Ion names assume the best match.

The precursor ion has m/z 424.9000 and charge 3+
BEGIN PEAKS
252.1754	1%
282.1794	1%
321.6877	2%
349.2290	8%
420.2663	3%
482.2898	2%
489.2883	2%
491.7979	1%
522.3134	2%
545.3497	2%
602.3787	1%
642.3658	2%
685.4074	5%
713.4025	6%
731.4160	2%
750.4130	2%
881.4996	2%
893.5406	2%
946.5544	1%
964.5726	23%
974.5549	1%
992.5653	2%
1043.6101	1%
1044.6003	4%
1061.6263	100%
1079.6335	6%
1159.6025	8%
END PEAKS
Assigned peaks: 252.1754 = y2 +AR(+6.02); 349.2290 = y3 +P; 420.2663 = y4 +A; 1159.6025 = y10; 282.1794 = b3 +LPA; 489.2883 = y5-H3PO4; 731.4160 = y7-H3PO4; 893.5406 = y8-H3PO4; 964.5726 = y9-H3PO4; 1061.6263 = y10-H3PO4
Rank 1: LPAR(+6.02)ELS(+79.97)APAR(+6.02)
How sure: 99%
Modifications: a heavy SILAC label on R4, phosphorylation on S7 and a heavy SILAC label on R11; Error: -0.6 ppm; Share of listed intensity explained: 78%; Cleavages seen: 5 of 10; Neutral mass: 1271.678 Da; Residues the ladder does not order: P2-A3, R4-S7, A10-R11

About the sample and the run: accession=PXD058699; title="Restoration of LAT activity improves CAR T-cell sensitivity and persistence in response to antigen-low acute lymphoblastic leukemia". Derived from Homo sapiens. Proteins were cut into peptides with trypsin. The instrument was Q Exactive HF-X. Multiply charged fragments may be listed at their singly charged m/z, since the data were charge-deconvoluted.